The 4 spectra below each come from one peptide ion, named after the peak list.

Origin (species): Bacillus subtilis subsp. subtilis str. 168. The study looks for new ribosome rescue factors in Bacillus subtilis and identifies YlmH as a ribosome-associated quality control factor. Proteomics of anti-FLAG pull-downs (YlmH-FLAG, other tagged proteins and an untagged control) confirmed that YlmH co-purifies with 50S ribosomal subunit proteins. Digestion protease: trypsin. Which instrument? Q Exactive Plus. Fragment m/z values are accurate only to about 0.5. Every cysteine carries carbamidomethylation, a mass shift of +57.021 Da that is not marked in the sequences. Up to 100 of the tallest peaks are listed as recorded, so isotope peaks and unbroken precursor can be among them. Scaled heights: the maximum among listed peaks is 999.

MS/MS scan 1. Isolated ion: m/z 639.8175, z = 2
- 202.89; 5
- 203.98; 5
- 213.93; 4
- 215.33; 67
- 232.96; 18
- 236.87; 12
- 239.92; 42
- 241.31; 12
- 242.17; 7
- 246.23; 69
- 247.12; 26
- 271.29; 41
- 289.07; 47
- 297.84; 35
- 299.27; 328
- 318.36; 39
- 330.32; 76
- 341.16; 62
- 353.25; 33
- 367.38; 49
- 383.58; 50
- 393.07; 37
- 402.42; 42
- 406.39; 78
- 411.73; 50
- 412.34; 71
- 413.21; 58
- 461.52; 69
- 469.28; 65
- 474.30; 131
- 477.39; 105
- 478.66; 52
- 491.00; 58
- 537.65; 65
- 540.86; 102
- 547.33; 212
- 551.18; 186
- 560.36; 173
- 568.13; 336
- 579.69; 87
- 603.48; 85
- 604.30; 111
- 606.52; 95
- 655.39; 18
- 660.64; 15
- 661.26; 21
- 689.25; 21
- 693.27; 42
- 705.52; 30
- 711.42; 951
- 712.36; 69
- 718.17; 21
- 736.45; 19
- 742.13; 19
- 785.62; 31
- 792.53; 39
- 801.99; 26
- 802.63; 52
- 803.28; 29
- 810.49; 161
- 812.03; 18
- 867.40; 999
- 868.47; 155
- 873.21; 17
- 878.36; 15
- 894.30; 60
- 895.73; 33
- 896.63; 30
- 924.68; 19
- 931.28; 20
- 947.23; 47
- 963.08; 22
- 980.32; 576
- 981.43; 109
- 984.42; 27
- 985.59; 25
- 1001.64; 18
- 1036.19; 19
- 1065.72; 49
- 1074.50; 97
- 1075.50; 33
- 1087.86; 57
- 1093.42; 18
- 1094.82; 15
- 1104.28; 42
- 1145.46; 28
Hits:
  NAILGVSM[+15.9949]ACAR | near certain
Chemical formula: C51H91N17O17S2
Explained intensity: 57%
Taxon: Bacillus subtilis
Annotated peaks:
246.23 y2
271.29 a3
299.27 b3
406.39 y3
412.34 b4
469.28 b5
477.39 y4
547.33 y10²⁺
606.52 y5-H2O
693.27 y6-H2O
711.42 y6
712.36 y6 iso1
785.62 b8-NH3
792.53 y7-H2O
802.63 b8
810.49 y7
867.40 y8
868.47 y8 iso1
980.32 y9
981.43 y9 iso1

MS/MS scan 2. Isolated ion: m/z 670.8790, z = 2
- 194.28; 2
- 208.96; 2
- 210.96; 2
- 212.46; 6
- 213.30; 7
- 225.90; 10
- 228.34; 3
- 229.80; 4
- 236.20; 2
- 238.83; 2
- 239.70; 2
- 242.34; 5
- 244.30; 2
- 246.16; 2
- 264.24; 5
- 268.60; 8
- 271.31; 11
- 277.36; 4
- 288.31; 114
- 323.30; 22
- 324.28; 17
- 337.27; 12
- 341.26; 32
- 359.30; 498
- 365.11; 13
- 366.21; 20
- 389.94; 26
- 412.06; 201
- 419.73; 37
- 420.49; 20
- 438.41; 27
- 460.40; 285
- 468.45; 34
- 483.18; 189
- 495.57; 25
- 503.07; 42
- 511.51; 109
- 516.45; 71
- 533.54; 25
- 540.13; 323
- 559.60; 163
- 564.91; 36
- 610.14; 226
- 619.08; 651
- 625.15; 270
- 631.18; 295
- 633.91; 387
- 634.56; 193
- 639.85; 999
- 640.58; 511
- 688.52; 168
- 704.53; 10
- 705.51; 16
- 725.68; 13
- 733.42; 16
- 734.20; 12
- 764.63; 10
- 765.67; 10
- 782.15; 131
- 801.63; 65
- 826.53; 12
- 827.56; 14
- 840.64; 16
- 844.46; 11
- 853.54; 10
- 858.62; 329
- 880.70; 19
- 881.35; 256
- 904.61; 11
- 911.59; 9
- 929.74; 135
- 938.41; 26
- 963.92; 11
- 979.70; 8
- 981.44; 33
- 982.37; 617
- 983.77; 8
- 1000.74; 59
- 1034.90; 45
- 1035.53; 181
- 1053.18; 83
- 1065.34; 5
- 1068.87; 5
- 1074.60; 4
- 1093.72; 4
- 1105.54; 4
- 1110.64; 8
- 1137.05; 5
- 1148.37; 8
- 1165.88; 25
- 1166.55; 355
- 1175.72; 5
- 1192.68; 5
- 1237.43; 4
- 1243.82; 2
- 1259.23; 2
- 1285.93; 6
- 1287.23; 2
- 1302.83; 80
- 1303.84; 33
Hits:
  [+27.9949]-ALQAAGLEVTAIR | very likely
Chemical formula: C58H101N17O19
Explained intensity: 45%
Taxon: Bacillus subtilis
Annotated peaks:
288.31 y2
323.30 b3-H2O
359.30 y3
412.06 b4
460.40 y4
483.18 b5
540.13 b6
564.91 y11²⁺
688.52 y6
782.15 b8
801.63 y7
858.62 y8
881.35 b9
929.74 y9
982.37 b10
1000.74 y10
1035.53 b11-H2O
1166.55 b12

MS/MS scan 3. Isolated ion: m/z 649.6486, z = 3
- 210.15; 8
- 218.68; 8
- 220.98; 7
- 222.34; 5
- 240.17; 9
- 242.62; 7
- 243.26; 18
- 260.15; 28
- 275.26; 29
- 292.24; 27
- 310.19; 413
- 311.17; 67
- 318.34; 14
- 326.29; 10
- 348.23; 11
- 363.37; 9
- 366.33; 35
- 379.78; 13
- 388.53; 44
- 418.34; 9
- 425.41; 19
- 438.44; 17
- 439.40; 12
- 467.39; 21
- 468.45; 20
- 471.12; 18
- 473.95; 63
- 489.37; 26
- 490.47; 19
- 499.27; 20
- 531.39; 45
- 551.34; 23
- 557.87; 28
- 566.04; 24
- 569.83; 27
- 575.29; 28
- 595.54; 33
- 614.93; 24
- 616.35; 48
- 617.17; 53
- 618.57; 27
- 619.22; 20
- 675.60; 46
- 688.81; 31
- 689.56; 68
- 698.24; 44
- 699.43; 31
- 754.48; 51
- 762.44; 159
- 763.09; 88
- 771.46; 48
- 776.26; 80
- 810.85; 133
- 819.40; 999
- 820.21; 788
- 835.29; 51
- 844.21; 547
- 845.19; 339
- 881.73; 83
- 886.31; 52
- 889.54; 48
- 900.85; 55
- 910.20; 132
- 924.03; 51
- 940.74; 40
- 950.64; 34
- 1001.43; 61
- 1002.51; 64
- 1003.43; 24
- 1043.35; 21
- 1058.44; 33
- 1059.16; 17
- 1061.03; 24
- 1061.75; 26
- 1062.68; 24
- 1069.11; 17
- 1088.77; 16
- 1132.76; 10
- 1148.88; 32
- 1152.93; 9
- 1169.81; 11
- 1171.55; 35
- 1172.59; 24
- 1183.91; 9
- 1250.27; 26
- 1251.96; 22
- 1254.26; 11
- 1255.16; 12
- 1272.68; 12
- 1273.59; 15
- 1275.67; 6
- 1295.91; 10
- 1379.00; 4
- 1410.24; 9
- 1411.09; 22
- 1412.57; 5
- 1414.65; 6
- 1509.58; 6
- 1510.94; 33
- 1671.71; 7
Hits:
  KVCYFTSN[+0.9840]GITHIDYK | near certain
Chemical formula: C88H131N21O27S
Explained intensity: 37%
Taxon: Bacillus subtilis
Annotated peaks:
292.24 y2-H2O
310.19 y2
473.95 y8²⁺
531.39 y9²⁺
551.34 b4
698.24 b5
776.26 y6
810.85 b14-NH3²⁺ or b14-H2O²⁺
819.40 b14²⁺
886.31 b7
889.54 y7
910.20 y15²⁺
1001.43 b8
1058.44 b9
1171.55 b10
1172.59 b10 iso1

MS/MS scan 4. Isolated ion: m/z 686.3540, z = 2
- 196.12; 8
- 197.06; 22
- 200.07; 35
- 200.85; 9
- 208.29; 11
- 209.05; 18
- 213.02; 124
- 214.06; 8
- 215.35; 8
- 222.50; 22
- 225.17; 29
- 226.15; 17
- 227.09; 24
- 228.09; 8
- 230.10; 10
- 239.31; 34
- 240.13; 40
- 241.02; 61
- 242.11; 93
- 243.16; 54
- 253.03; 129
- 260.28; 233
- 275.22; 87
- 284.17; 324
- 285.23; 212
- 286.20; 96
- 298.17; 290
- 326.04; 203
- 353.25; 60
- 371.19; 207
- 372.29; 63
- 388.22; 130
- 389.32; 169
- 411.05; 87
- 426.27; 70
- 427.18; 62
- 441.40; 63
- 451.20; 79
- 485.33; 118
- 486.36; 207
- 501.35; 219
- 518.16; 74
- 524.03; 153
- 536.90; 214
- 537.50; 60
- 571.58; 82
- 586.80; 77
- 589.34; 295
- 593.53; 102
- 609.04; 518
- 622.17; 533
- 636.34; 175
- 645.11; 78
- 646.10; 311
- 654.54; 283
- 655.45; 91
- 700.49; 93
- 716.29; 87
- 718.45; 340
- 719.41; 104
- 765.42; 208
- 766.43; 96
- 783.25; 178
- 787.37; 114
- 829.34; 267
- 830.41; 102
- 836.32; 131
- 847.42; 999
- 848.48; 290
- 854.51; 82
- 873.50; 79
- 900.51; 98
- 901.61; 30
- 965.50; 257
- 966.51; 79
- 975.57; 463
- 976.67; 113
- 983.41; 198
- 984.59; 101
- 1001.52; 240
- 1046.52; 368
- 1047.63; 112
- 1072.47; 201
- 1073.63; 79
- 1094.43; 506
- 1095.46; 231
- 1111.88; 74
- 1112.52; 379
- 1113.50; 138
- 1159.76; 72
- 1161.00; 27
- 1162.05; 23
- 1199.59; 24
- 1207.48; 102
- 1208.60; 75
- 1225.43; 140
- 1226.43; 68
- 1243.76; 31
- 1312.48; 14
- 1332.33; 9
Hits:
  [+26.0157]-EGIAKEEAEELK | very likely
Explained intensity: 45%
Taxon: Bacillus subtilis
Annotated peaks:
213.02 b2
260.28 y2
298.17 a3
389.32 y3
501.35 y4-NH3
524.03 y9²⁺
589.34 y5
609.04 y11²⁺
636.34 b6-H2O
718.45 y6
719.41 y6 iso1
765.42 b7-H2O
847.42 y7
848.48 y7 iso1
854.51 b8
965.50 b9-H2O
975.57 y8
976.67 y8 iso1
983.41 b9
984.59 b9 iso1
1046.52 y9
1047.63 y9 iso1
1112.52 b10
1113.50 b10 iso1
1159.76 y10
1199.59 y11-NH3